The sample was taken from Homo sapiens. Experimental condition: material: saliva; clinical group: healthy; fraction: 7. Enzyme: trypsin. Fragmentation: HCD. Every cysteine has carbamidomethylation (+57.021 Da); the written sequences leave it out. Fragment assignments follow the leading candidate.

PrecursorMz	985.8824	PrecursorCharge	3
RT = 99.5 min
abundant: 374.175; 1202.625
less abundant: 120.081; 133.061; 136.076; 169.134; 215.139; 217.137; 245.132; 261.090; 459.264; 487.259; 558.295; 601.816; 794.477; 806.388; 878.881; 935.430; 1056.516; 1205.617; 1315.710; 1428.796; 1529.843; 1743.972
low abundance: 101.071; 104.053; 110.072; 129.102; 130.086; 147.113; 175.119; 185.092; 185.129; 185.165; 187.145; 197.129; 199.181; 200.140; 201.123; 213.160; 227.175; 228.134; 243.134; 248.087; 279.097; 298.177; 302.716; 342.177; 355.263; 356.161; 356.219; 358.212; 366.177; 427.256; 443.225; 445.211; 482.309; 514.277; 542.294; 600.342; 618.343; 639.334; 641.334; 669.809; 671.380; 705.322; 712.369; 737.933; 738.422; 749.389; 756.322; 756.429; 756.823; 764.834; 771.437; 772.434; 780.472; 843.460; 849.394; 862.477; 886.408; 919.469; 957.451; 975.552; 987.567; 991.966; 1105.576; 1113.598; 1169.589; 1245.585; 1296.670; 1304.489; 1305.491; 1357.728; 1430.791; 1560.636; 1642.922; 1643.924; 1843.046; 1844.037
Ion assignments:
147.113: y1 +K
514.277: y4 +HMV
806.388: y6 +YE
919.469: y7 +I
1105.576: y9 +SV
1202.625: y10 +P
601.816: y10++
1315.710: y11 +I
1428.796: y12 +I
1529.843: y13 +T
1642.922: y14 +L
1743.972: y15 +T
1843.046: y16 +V
245.132: b2 +IM
374.175: b3 +E
487.259: b4 +I
600.342: b5 +L
671.380: b6 +A
772.434: b7 +T
843.460: b8 +A
1113.598: b11 +GNV
129.102: y1-H2O
130.086: y1-NH3
356.161: b3-H2O
217.137: a2
459.264: a4
185.092: internal-PS
185.129: internal-LA
185.165: internal-VI-CO
187.145: internal-TL-CO
197.129: internal-TL-H2O
199.181: internal-IL-CO
201.123: internal-VT
213.160: internal-VI
215.139: internal-TL
227.175: internal-IL
243.134: internal-EI
261.090: internal-ME
298.177: internal-IPS
342.177: internal-AGNV
356.219: internal-EIL
427.256: internal-EILA
104.053: M immonium
110.072: H immonium
136.076: Y immonium
1643.924: y14 M+1
1844.037: y16 M+1
Possible peptides: {"IMEILATAGNVVTLTIIPSVIYEHMVK": "confident"}
Modified residues: none
Formula: C135H227N31O38S2
Calculated monoisotopic mass: 2954.6225 Da
Error: +1.0 ppm
Explained intensity: 65%
Species: Homo sapiens
Order not fixed by the main ion series: I1-M2, G9-V11, S19-V20, Y22-E23, H24-V26